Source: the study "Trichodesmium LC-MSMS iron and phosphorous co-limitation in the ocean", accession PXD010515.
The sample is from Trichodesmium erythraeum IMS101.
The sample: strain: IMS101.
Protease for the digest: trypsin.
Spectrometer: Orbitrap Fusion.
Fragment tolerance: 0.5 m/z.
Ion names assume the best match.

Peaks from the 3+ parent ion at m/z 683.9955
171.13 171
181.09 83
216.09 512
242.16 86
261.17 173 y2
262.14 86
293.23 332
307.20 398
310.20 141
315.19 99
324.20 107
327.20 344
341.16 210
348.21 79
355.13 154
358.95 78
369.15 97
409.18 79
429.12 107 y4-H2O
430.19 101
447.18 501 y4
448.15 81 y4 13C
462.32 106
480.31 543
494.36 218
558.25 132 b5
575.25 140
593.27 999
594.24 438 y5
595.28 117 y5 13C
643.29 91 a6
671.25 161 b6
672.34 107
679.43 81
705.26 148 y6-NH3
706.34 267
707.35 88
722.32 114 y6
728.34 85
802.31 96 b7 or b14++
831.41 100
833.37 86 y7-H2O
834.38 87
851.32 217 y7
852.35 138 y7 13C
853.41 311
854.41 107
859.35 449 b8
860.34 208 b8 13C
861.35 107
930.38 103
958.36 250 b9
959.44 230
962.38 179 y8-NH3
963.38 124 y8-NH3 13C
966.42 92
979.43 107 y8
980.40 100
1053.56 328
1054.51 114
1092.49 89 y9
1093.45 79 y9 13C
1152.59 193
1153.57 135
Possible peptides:
1. FSHEGLMGVLQEQFGENK (prob. 99%)
Modifications: none
Formula: C90H136N24O29S
Calculated mass: 2048.9626 Da
Mass error: +1.0 ppm
Matched intensity: 34%
Cleavages seen: 10 of 17
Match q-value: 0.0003
Precursor neutral mass: 2048.965 Da